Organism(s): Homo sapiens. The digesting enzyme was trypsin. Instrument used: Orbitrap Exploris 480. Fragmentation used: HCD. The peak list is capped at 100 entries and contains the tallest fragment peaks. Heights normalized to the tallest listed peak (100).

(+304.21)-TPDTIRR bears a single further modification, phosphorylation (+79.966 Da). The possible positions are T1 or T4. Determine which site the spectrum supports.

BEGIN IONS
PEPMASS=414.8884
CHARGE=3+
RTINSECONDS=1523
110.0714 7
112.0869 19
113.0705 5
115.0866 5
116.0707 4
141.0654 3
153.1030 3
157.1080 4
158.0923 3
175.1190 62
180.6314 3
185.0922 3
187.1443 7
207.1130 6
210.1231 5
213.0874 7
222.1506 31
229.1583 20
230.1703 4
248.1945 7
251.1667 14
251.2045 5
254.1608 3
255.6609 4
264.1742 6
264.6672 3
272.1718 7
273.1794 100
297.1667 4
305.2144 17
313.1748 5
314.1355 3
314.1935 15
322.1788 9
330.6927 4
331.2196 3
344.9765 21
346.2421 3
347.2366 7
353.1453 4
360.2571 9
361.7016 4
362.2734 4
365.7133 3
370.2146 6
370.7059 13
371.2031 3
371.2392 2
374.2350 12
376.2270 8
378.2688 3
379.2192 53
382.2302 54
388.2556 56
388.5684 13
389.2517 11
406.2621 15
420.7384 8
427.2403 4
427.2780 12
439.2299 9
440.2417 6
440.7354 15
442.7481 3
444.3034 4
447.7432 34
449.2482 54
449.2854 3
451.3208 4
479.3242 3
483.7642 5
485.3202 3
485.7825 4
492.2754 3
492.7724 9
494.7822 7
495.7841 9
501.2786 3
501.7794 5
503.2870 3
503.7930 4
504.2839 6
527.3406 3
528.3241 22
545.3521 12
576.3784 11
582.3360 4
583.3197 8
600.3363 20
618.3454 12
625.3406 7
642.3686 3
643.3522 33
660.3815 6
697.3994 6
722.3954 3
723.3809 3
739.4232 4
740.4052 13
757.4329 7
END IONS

The site turns out to be T1: (+304.21)-T(+79.97)PDTIRR. y4++ at 273.1794, y6++ at 379.2192 and y4 at 545.3521 can be explained by T1 but not by T4.

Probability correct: 99%
Annotation: R-NH3 immonium 112.0869, y1-H2O 157.1080, y1-NH3 158.0923, y1 175.1190, int. PD-CO 185.0922, int. PD 213.0874, y4-H2O++ 264.1742, y4-NH3++ 264.6672, y4++ 273.1794, tag ion 305.2144, int. PDT 314.1355, y2-NH3 314.1935, y5-NH3++ 322.1788, y5++ 330.6927, y2 331.2196, y6-H2O++ 370.2146, y6-NH3++ 370.7059, int. TIR 371.2392, y6++ 379.2192, parent-H3PO4+++ 382.2302, y3-NH3 427.2780, y3 444.3034, b6-H3PO4++ 485.7825, y4-H2O 527.3406, y4-NH3 528.3241, y4 545.3521, int. PDTIR 583.3197, b3-H3PO4 600.3363, y5-H2O 642.3686, y5-NH3 643.3522, y5 660.3815, y6-H2O 739.4232, y6-NH3 740.4052, y6 757.4329